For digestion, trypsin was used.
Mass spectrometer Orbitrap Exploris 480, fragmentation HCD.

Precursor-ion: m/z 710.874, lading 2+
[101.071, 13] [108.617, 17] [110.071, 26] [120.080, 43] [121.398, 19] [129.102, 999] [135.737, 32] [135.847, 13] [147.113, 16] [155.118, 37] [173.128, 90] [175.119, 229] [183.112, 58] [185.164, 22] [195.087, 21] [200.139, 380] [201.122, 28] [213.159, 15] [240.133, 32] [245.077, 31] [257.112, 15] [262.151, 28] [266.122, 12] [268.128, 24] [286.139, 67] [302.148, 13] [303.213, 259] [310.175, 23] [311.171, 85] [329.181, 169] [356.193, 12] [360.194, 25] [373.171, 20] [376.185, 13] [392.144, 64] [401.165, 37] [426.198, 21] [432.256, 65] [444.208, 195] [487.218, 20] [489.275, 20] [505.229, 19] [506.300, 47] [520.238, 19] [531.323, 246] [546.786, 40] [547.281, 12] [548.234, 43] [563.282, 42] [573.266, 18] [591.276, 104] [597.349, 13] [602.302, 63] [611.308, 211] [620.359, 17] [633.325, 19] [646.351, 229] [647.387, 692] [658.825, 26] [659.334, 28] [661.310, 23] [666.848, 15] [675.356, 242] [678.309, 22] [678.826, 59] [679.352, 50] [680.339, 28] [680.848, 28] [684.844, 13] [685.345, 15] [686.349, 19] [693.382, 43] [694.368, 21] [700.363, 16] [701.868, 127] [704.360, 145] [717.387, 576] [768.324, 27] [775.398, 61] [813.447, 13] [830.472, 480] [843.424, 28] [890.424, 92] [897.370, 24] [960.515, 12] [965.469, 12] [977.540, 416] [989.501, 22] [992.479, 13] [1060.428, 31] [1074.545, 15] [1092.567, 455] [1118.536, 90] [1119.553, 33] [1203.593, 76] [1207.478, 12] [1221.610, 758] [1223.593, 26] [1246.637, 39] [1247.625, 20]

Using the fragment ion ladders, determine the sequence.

From precursor m/z 710.874 and charge 2+, the neutral mass comes to 1419.733 Da.

The y series goes from the C-terminus, and its starting value is water plus a proton (19.018):
y1 175.119: +156.101 = R
y2 303.213: +128.094 = K
y3 432.256: +129.043 = E
y4 531.323: +99.067 = V
y5 646.351: +115.028 = D
y6 717.387: +71.036 = A
y7 830.472: +113.085 = L/I
y8 977.540: +147.068 = F
y9 1092.567: +115.027 = D
y10 1221.610: +129.043 = E
The last y ion falls 199.13 short of MH+, which corresponds to a gap consistent with A + K

The b-ion series, read from the N-terminus, with a start of 1.007 (one proton):
b2 200.139: +199.132 = a gap consistent with A + K
b3 329.181: +129.042 = E
b4 444.208: +115.027 = D
b5 591.276: +147.068 = F
b6 704.360: +113.084 = L/I
b7 775.398: +71.038 = A
b8 890.424: +115.026 = D
b9 989.501: +99.077 = V
b10 1118.536: +129.035 = E
b11 1246.637: +128.101 = K
Between the last b ion and the whole peptide (MH+ - H2O): 156.09 = R

Together the steps give [199.132 Da]EDFLADVEKR, with each open stretch written as its mass. Each L may be isoleucine.

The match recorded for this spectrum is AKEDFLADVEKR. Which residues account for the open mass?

- AK: calculated 199.132, observed 199.132
Calculated mass 1419.736 Da; observed 1419.733 Da.

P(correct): 0.99
Matched peaks: imm. F 120.080; y1 175.119; b2-NH3 183.112; b2 200.139; internal ED 245.077; internal ADV 286.139; y2 303.213; b3-H2O 311.171; b3 329.181; internal KED 373.171; internal DFL 376.185; internal EDF 392.144; b4-H2O 426.198; y3 432.256; b4 444.208; y8++ 489.275; internal EDFL 505.229; internal KEDF 520.238; y4 531.323; y9++ 546.786; a5 563.282; b5-H2O 573.266; b5 591.276; y10-H2O++ 602.302; y10++ 611.308; y5 646.351; y11-NH3++ 666.848; y11++ 675.356; b6-H2O 686.349; y6-NH3 700.363; prec-H2O++ 701.868; b6 704.360; y6 717.387; b7 775.398; y7-NH3 813.447; y7 830.472; b8 890.424; y8-NH3 960.515; y8 977.540; b9 989.501; y9 1092.567; b10 1118.536; y10-H2O 1203.593; y10 1221.610; b11 1246.637